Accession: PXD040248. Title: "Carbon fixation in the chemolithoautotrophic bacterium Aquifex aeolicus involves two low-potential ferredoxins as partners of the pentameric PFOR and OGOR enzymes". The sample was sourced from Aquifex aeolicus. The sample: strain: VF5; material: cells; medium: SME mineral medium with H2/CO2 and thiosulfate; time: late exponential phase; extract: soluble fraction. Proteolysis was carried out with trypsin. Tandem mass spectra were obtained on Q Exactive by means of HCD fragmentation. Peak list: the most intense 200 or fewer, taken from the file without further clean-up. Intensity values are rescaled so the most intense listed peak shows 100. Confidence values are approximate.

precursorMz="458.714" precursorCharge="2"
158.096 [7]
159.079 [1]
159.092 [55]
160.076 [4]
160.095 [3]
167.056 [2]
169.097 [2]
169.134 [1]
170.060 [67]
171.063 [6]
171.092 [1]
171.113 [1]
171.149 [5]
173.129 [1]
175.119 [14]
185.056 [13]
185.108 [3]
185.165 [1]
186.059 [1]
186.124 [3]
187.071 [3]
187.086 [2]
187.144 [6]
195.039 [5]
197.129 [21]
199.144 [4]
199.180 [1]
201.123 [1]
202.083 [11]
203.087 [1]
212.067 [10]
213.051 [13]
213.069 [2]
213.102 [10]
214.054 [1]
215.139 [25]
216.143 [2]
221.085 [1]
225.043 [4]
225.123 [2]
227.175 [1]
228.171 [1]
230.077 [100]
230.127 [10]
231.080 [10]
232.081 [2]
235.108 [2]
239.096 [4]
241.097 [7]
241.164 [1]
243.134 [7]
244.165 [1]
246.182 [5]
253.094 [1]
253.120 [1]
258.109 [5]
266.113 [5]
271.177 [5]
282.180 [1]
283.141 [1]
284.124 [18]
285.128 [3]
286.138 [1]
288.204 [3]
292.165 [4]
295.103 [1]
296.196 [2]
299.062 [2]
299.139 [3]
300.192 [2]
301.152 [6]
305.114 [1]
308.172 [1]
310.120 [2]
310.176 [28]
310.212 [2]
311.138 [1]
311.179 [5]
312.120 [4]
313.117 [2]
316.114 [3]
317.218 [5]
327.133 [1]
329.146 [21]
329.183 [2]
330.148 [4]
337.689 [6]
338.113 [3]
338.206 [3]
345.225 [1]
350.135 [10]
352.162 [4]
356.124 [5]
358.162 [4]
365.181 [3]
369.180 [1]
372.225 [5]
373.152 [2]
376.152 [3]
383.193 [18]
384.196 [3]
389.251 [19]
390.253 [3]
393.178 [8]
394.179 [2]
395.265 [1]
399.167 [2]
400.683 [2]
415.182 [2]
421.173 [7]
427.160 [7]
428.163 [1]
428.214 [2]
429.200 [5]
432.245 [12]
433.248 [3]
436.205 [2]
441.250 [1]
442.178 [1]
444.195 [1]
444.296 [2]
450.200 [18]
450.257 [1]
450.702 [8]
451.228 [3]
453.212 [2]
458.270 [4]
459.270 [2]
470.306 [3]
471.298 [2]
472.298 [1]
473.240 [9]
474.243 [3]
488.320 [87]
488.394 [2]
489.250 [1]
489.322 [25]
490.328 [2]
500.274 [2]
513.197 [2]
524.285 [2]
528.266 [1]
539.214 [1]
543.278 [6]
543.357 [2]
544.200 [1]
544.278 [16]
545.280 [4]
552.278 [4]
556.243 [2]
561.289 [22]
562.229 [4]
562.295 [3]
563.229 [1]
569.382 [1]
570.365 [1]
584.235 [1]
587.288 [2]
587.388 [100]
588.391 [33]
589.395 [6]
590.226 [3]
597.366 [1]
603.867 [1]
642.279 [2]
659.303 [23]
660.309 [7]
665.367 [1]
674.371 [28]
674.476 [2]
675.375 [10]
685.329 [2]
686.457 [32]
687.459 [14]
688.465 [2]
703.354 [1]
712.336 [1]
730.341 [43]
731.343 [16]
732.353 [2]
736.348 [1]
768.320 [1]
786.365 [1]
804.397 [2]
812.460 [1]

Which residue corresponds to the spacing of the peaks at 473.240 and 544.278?
Measured gap 71.038 versus residue mass 71.037: a match to alanine (A).

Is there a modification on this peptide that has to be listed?
No modifications to list.

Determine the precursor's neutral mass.
Multiplying (m/z − 1.00728) by 2 gives a neutral mass of 915.413 Da.

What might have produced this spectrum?
WADAYYK (0.99)

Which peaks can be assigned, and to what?
310.18: y2
473.24: y3
544.28: y4
659.30: y5
730.34: y6
373.15: b3
292.17: y2-18
642.28: y5-17
712.34: y6-18
230.13: a2
450.20: p-17^2
159.09: imm(W)
160.10: imm(W)+i
311.18: y2+i
450.70: p-17^2+i
474.24: y3+i
545.28: y4+i
660.31: y5+i
731.34: y6+i
732.35: y6+2i
Further peaks fit a co-eluting peptide: DNVVVTIR, 2+, precursor 458.27. Ions: y1 175.12, b2 230.08, y2 288.20, b3 329.15, y3 389.25, b4 428.21, y4 488.32, y5 587.39, y6 686.46